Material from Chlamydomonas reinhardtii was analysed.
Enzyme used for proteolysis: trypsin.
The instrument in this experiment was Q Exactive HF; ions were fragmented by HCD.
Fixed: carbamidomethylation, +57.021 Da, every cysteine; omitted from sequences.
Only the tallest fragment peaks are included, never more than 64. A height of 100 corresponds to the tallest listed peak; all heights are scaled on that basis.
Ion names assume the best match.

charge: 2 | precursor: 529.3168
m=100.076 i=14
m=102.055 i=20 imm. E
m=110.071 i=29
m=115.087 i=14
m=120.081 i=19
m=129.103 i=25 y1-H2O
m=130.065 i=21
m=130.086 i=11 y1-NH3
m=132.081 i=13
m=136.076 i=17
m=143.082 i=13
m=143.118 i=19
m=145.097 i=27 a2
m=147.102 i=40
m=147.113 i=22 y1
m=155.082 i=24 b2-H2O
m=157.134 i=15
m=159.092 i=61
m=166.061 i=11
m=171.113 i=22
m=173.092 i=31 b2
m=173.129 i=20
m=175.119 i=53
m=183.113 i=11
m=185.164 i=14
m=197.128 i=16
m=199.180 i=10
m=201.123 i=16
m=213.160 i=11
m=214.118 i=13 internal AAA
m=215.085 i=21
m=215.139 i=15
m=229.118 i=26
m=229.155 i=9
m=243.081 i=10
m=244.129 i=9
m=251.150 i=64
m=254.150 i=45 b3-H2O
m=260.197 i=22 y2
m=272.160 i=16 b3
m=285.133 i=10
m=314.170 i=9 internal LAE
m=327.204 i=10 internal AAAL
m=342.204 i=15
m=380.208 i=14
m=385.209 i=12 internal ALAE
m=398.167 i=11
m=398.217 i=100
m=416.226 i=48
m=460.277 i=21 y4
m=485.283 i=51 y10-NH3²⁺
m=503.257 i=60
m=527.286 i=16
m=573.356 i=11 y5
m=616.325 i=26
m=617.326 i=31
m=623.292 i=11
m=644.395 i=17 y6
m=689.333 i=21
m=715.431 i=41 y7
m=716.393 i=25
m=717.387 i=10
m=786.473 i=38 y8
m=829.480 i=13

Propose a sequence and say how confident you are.
ATVAAALAEIK [high]

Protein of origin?
EF-hand domain-containing protein (CHLRE_07g314800v5, A0A2K3DIL5), residues 873 to 883.

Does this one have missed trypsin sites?
There are none.

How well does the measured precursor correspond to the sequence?
The theoretical m/z is 529.3162, which gives an error of +1.1 ppm.